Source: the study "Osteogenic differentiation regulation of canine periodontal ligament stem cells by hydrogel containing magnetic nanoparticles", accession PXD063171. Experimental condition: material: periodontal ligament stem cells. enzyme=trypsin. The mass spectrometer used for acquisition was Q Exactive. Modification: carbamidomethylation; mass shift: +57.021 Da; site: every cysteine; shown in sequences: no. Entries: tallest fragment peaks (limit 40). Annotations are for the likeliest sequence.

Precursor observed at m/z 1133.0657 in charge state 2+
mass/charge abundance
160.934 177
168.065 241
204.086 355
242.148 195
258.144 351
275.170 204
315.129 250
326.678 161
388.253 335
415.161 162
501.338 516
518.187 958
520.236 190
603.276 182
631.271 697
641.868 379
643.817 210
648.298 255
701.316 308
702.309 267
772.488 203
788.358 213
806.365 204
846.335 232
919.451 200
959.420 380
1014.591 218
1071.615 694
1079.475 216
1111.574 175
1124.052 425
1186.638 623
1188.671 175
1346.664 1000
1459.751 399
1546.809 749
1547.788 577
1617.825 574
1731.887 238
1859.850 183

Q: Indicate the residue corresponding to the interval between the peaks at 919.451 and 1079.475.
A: Spacing 160.024 -> cysteine (C) with carbamidomethylation, residue mass 160.031.

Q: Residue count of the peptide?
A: Length: 23 residues.

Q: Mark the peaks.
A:
275.170,y2+
388.253,y3+
501.338,y4+
772.488,y7+
1014.591,y11+
1071.615,y12+
1186.638,y13+
1346.664,y14+
1459.751,y15+
1617.825,y17+
315.129,b3+
648.298,b6+
806.365,b8+
919.451,b9+
1079.475,b10+
258.144,y2-NH3+
518.187,b5-NH3+
631.271,b6-NH3+
701.316,b7-H2O+
702.309,b7-NH3+
788.358,b8-H2O+
1859.850,b20-H2O+
1124.052,prec-H2O++
242.148,int(IQ)

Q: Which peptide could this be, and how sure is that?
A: QGEYGLASICN(+0.98)GGGGASALLIQK
Match probability: 0.99

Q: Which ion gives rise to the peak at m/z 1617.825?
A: Identity of m/z 1617.825: y17+ - the last 17 residues (ASICNGGGGASALLIQK), charge 1+.

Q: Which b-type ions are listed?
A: b3, b6, b8, b9 and b10.